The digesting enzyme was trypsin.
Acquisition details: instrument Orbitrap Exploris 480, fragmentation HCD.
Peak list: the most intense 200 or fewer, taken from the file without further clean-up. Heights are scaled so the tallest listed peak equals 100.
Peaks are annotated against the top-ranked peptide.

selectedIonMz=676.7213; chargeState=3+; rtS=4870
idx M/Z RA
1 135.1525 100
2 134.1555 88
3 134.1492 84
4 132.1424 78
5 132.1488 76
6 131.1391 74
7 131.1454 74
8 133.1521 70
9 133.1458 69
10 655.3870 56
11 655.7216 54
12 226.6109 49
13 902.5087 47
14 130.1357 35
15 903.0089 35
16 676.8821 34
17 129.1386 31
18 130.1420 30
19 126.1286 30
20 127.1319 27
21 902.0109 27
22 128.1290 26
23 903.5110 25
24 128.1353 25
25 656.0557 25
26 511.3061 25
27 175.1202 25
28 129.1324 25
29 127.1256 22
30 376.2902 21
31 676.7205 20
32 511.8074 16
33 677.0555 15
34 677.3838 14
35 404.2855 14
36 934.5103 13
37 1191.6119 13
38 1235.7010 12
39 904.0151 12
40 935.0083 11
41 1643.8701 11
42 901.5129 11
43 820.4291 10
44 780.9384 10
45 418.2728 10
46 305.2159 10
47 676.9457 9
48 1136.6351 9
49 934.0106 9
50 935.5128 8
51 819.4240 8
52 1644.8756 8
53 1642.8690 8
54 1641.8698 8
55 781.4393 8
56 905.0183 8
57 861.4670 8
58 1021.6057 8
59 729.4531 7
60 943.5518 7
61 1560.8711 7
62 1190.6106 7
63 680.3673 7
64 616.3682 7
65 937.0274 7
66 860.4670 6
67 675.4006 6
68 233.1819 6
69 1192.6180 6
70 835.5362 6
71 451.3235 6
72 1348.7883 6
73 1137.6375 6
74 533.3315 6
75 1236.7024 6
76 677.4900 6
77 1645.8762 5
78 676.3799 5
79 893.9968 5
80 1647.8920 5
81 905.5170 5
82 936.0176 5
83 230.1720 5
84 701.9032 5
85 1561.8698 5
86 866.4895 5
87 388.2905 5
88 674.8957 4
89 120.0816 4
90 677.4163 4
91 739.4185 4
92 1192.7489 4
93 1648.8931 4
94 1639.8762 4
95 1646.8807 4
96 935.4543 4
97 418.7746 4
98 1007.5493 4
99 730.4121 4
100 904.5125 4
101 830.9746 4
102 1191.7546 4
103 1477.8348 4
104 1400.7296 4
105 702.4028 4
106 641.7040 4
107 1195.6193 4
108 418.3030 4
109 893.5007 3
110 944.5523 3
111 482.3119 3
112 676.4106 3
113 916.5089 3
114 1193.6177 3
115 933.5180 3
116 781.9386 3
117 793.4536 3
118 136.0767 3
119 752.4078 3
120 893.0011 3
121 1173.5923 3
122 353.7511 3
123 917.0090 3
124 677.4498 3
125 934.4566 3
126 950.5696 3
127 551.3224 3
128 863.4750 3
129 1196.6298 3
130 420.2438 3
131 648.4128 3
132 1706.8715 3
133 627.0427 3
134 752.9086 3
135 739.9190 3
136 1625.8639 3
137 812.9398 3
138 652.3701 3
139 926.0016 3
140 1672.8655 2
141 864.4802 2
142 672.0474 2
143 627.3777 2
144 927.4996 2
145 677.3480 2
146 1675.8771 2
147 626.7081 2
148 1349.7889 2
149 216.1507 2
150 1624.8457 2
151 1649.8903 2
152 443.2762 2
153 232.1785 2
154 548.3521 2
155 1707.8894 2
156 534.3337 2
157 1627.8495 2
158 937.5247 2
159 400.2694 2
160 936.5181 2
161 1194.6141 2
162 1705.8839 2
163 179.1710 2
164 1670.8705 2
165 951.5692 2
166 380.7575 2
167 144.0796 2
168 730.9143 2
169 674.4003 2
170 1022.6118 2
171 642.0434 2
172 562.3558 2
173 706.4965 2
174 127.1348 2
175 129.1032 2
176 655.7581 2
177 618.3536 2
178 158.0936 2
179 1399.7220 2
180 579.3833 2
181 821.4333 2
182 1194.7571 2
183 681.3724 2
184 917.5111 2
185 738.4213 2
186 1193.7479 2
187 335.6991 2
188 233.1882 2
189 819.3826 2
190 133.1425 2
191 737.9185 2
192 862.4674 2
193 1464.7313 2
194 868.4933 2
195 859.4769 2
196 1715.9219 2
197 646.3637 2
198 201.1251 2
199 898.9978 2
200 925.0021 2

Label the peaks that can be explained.
175.1202 y1, 706.4965 y3, 353.7511 y3(2+), 835.5362 y4, 418.2728 y4(2+), 950.5696 y5, 1021.6057 y6, 511.3061 y6(2+), 1136.6351 y7, 1235.7010 y8, 618.3536 y8(2+), 1348.7883 y9, 674.8957 y9(2+), 1477.8348 y10, 739.4185 y10(2+), 812.9398 y11(2+), 404.2855 b1, 551.3224 b2, 680.3673 b3, 793.4536 b4, 1007.5493 b6, 158.0936 y1-NH3, 730.4121 y10-H2O(2+), 1560.8711 y11-CH4SO, 780.9384 y11-CH4SO(2+), 616.3682 b3-CH4SO, 729.4531 b4-CH4SO, 943.5518 b6-CH4SO, 376.2902 a1, 652.3701 a3, 655.3870 parent-CH4SO(3+), 676.7205 parent(3+), 677.3838 internal-DEK(tmtpro), 305.2159 cleaved tag, 126.1286 reporter, 127.1256 reporter, 127.1319 reporter, 127.1348 reporter, 128.1290 reporter, 128.1353 reporter, 129.1324 reporter, 129.1386 reporter, 130.1357 reporter, 130.1420 reporter, 131.1391 reporter, 131.1454 reporter, 132.1424 reporter, 132.1488 reporter, 133.1425 reporter, 133.1458 reporter, 133.1521 reporter, 134.1492 reporter, 134.1555 reporter, 135.1525 reporter, 418.7746 y4(2+) 13C, 511.8074 y6(2+) 13C, 655.7216 parent-CH4SO(3+) 13C, 656.0557 parent-CH4SO(3+) 13C2, 675.4006 y9(2+) 13C, 677.0555 parent(3+) 13C, 681.3724 b3 13C, 730.9143 y10-H2O(2+) 13C, 739.9190 y10(2+) 13C, 781.4393 y11-CH4SO(2+) 13C, 781.9386 y11-CH4SO(2+) 13C2, 944.5523 b6-CH4SO 13C, 951.5692 y5 13C, 1022.6118 y6 13C, 1137.6375 y7 13C, 1236.7024 y8 13C, 1349.7889 y9 13C, 1561.8698 y11-CH4SO 13C

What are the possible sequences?
1. (tmtpro)-VM(ox)EIVDADEK(tmtpro)VR - very strong, 99%

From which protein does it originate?
FACT complex subunit SPT16 (Supt16h, Q920B9), residues 202 to 213 (other genes whose proteins hold it: 1).

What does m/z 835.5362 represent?
That peak, m/z 835.5362, is y4: the last 4 residues (EKVR), charge 1+.

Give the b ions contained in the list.
b1, b2, b3, b4 and b6.

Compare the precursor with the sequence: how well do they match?
Error +10.0 ppm vs. calculated m/z 676.7146.